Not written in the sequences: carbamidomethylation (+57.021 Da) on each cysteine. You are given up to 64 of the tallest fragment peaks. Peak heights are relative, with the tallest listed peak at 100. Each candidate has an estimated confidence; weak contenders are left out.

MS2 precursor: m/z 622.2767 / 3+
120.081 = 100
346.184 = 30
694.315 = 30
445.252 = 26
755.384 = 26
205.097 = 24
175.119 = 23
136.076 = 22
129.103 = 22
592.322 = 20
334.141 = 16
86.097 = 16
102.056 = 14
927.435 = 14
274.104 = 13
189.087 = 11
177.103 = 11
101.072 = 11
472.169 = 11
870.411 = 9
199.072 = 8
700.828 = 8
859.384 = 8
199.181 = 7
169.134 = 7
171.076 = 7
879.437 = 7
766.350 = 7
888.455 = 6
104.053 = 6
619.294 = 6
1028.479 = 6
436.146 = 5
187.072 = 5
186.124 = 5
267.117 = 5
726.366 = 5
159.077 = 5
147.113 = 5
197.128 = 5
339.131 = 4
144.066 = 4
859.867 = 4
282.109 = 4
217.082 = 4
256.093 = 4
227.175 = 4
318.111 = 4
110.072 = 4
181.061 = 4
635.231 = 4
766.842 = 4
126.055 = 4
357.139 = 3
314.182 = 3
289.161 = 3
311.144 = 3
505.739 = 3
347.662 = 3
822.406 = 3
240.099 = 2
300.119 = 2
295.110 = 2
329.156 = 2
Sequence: FGEMYTEQGKPSGYDR
Confidence: 99%
Calculated mass: 1863.8098 Da
Error: -0.8 ppm
Matched intensity: 50%
Backbone bonds with an ion: 9 of 15
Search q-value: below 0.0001
Residues the ladder does not order: T6-Q8, P11-D15
Marked peaks: [(101.072, "imm Q"), (102.056, "imm E"), (104.053, "imm M"), (120.081, "imm F"), (136.076, "imm Y"), (159.077, "int GE-CO"), (175.119, "y1"), (177.103, "a2"), (186.124, "int GK"), (187.072, "int GE"), (205.097, "b2"), (267.117, "int MY-CO"), (295.110, "int MY"), (314.182, "int QGK"), (318.111, "int GEM"), (334.141, "b3"), (347.662, "y6++"), (619.294, "y11++"), (694.315, "y6"), (700.828, "y12++"), (766.350, "y13++"), (822.406, "y7"), (859.384, "y15++"), (879.437, "y8")]
Likely also present: ESTGDYFVGNR (2+), giving b2 217.082, y2 289.161, y3 346.184, y4 445.252, y5 592.322, y6 755.384, y7 870.411, y8 927.435, y9 1028.479

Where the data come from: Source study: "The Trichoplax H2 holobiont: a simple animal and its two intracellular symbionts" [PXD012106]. organism=Trichoplax sp. H2. Sample conditions: material: whole animals. Digested with trypsin. Acquired on Q Exactive with HCD.